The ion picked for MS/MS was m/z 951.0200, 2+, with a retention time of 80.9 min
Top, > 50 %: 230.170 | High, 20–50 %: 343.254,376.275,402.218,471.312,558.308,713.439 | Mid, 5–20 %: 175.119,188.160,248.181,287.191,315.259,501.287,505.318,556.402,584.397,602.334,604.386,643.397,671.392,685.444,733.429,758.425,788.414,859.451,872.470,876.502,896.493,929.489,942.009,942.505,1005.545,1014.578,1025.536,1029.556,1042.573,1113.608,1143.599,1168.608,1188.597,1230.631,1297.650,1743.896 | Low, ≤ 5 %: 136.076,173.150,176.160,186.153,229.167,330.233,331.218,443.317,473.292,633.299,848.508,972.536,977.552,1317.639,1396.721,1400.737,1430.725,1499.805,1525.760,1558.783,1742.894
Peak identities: y1 +K(tmt) 376.275 | y2 +E 505.318 | y3 +V 604.386 | y4 +E 733.429 | y5 +Y 896.493 | y6 +E 1025.536 | y7 +Y 1188.597 | y8 +E 1317.639 | y9 +L 1430.725 | y10 +Q 1558.783 | b1 +(tmt)-L 343.254 | b2 +Q 471.312 | b3 +L 584.397 | b4 +E 713.439 | b5 +Y 876.502 | b6 +E 1005.545 | b7 +Y 1168.608 | b8 +E 1297.650 | b9 +V 1396.721 | b10 +E 1525.760 | a1 315.259 | a2 443.317 | a3 556.402 | a4 685.444 | a5 848.508 | a6 977.552 | precursor-H2O++ 942.009 | precursor-NH3++ 942.505 | imm Y 136.076 | cleaved tag 230.170
Sequence: (tmt)-LQLEYEYEVEK(tmt)
Confidence in the match: 0.99
Alternatives: -
Mass error: +1.0 ppm
Matched intensity: 56%

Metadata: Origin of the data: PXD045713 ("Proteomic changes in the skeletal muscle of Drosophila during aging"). The biological source of the sample is Drosophila melanogaster. Experimental condition: run type: fraction series; strain: w1118; material: thorax (skeletal muscle), male; mixed conditions: age 1 week and 8 weeks; fraction: 14. Proteolytic enzyme: trypsin. Mass spectrometer: Orbitrap Fusion. Fragmentation method: HCD.